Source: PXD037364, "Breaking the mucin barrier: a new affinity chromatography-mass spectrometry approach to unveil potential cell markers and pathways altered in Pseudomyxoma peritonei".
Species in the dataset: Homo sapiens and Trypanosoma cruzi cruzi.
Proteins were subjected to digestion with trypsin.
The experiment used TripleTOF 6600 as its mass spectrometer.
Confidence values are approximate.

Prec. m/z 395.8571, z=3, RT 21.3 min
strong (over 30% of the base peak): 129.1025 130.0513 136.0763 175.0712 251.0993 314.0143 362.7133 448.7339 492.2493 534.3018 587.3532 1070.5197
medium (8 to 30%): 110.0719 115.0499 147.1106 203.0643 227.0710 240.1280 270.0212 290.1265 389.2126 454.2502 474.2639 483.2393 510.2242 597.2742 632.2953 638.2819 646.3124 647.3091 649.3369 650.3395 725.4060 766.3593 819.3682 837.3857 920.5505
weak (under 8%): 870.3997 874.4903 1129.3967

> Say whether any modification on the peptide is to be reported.
No reportable modification.

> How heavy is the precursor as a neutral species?
It comes to 1184.549 Da, via (m/z − 1.00728) × 3.

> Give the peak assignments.
ion	m/z
imm. H	110.07
y1-H2O	129.10
y1	147.11
a2	175.07
b2	203.06
y6^2	362.71
y8^2	448.73
y4	474.26
y9-H2O^2	483.24
y9^2	492.25
y5	587.35
y10	1070.52

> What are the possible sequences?
* DSSGDHIQQAK, probability 0.99

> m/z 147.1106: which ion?
The ion y1 gives the peak at m/z 147.1106; it corresponds to the last residue (K), charge 1+.

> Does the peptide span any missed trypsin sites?
No.

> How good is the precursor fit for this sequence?
The expected m/z is 395.8547, making the error +6.1 ppm.